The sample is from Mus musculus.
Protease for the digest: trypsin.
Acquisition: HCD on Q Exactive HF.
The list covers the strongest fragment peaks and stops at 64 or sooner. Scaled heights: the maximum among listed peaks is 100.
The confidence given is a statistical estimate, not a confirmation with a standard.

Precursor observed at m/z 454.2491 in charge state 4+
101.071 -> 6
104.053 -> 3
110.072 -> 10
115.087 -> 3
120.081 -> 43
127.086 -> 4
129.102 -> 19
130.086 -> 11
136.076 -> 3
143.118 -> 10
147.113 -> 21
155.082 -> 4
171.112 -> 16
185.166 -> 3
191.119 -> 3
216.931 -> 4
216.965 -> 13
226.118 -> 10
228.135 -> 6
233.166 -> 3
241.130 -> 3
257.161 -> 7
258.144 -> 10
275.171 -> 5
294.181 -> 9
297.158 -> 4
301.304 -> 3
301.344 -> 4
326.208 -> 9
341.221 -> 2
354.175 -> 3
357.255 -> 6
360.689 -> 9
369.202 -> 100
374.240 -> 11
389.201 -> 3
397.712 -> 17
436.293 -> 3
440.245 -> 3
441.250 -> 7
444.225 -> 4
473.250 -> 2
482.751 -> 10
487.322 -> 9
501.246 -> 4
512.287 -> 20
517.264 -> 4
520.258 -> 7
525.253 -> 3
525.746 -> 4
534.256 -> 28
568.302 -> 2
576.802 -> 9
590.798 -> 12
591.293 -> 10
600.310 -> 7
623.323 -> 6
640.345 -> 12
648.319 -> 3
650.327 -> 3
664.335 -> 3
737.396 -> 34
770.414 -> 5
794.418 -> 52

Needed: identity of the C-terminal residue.
Lysine (K)

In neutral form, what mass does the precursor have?
Taking the proton mass 1.00728 off the m/z and then multiplying by 4 gives 1812.967 Da.

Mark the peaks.
m/z 147.113: y(1)
m/z 275.171: y(2)
m/z 374.240: y(3)
m/z 487.322: y(4)
m/z 600.310: b(5)
m/z 770.414: b(7)
m/z 482.751: b(9)²⁺
m/z 534.256: b(10)²⁺
m/z 590.798: b(11)²⁺
m/z 664.335: b(12)²⁺
m/z 129.102: y(1)-H2O
m/z 130.086: y(1)-NH3
m/z 257.161: y(2)-H2O
m/z 258.144: y(2)-NH3
m/z 241.130: b(2)-NH3
m/z 525.253: b(10)-H2O²⁺
m/z 525.746: b(10)-NH3²⁺
m/z 341.221: internal LVQ
m/z 101.071: immonium Q
m/z 110.072: immonium H
m/z 120.081: immonium F

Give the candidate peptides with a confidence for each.
* TRVQDLGHGCIFLVQK: 99%
Apparently also in the isolation window: LGPQAFFK [z=2] - b(2) 171.112, y(2) 294.181, y(3) 441.250, y(4) 512.287, y(5) 640.345, y(6) 737.396, y(7) 794.418